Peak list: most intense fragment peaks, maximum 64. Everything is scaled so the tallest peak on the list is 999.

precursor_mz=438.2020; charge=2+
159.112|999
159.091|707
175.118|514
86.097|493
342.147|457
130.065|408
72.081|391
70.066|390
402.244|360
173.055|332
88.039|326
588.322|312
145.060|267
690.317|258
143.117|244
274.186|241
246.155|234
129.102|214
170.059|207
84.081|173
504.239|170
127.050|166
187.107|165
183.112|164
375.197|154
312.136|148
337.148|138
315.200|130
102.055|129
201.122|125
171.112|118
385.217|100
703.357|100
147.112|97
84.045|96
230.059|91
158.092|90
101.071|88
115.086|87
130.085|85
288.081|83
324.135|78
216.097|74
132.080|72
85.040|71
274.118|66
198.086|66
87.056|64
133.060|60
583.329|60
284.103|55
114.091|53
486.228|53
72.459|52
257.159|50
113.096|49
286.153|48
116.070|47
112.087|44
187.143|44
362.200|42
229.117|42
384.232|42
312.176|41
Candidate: DGDWQVR
Certainty: secure
Formula: C37H54N12O13 | Calculated mass: 874.3933 Da | Backbone bonds with an ion: 5 of 6 | Protein: HEAT repeat domain-containing protein (NITMOv2_1179, A0A0K2G9J4) | Protein positions: 97-103 | Organism: Nitrospira moscoviensis | Neutral mass: 874.389 Da
Peak identities: 159.091 (Imm-W); 175.118 (y1); 72.081 (Imm-V); 402.244 (y3); 173.055 (b2); 88.039 (a1); 588.322 (y4); 145.060 (a2); 274.186 (y2); 385.217 (y3-NH3); 84.045 (Imm-Q-NH3); 158.092 (y1-NH3); 101.071 (Imm-Q); 288.081 (b3); 257.159 (y2-NH3); 286.153 (y4-NH3^2); 112.087 (Imm-R-NH3); 384.232 (y3-H2O)

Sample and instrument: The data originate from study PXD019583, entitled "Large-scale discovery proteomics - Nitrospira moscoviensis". Sample from Nitrospira moscoviensis. Conditions of this sample: run type: fraction series; strain: M-1; genome: NZ_CP011801.1; material: cells; medium: NOB mineral salts medium with nitrite; setting: membrane bioreactor, steady state; extract: soluble protein fraction, high pH reversed-phase fractionated; fraction: high pH fraction 2. Digestion enzyme: trypsin. The peptides were measured on Q Exactive.